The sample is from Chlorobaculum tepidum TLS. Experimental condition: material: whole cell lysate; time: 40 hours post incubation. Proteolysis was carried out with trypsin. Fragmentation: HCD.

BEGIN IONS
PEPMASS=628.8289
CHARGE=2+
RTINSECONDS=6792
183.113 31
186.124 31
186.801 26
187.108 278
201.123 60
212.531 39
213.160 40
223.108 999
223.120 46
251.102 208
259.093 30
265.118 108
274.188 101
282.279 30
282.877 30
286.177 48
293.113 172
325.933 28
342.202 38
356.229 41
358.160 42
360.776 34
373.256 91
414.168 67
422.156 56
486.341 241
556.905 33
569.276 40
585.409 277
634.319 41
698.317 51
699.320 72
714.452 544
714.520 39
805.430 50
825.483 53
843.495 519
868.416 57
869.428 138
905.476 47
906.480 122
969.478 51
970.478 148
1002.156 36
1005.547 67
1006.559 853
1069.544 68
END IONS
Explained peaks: int. VL at 213.160 | a2 at 223.108 | b2 at 251.102 | int. EE at 259.093 | int. YE-CO at 265.118 | y2 at 274.188 | int. YE at 293.113 | int. EVL at 342.202 | y3-NH3 at 356.229 | int. EEV at 358.160 | y3 at 373.256 | b3 at 414.168 | int. YEE at 422.156 | y4 at 486.341 | y5 at 585.409 | y6 at 714.452 | y7-H2O at 825.483 | y7 at 843.495 | y8 at 1006.559
Plausible peptides:
  SYYEEVLVVR (prob. 0.99)
Elemental formula: C58H89N13O18
Bond coverage: 7 of 9
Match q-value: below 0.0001
From protein: Polyphosphate kinase-2-related domain-containing protein (CT1082, Q8KDG8)
Position in protein: 126-135
Taxon: Chlorobaculum tepidum
Observed mass: 1255.643 Da
Another precursor seems to contribute: SVVTGIEM[Oxidation]FQK/2 at m/z 627.82, with b2 at 187.108 | b3 at 286.177 | y4 at 569.276 | y5 at 698.317 | y8 at 969.478